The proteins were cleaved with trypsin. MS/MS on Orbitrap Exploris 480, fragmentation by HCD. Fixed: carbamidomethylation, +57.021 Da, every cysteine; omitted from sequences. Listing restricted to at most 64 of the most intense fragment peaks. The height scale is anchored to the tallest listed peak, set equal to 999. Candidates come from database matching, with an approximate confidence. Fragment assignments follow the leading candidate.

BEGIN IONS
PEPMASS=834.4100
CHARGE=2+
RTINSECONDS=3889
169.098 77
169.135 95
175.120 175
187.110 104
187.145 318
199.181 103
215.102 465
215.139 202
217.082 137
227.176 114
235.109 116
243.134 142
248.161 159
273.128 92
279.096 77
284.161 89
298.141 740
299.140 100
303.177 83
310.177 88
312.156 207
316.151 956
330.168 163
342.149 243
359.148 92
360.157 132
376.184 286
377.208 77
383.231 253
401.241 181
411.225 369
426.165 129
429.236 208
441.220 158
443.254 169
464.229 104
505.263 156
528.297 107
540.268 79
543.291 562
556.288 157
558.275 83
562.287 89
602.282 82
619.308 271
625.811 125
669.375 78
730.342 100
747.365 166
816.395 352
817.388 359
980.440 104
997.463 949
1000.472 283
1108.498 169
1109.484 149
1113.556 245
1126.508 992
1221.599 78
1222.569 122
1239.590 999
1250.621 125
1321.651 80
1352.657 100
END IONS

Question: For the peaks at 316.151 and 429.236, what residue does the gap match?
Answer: The residue matching the gap of 113.085 is leucine or isoleucine (L/I), residue mass 113.084.

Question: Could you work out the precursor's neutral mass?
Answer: M = (m/z − 1.00728) × 2 = 1666.805 Da.

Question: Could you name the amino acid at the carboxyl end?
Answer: Lysine [K].

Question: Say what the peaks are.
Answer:
- y2, 248.161
- y3, 377.208
- y4, 505.263
- y5, 619.308
- y6, 747.365
- y8, 997.463
- y9, 1126.508
- y10, 1239.590
- b2, 215.102
- b3, 316.151
- b4, 429.236
- y5-NH3, 602.282
- y6-NH3, 730.342
- y7-H2O, 816.395
- y8-NH3, 980.440
- y9-H2O, 1108.498
- y9-NH3, 1109.484
- y10-NH3, 1222.569
- b3-H2O, 298.141
- b4-H2O, 411.225
- a2, 187.110
- a4, 401.241
- internal TI-CO, 187.145
- internal IL-CO, 199.181
- internal TI, 215.139
- internal DT, 217.082
- internal IL, 227.176
- internal LE, 243.134
- internal DTI-H2O, 312.156
- internal DTI, 330.168
- internal DTIL, 443.254

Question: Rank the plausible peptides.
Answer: VDTILEYSQNQETK
Est. probability: 0.99

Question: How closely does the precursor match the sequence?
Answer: Using the theoretical m/z of 834.4098, one obtains an error of +0.3 ppm.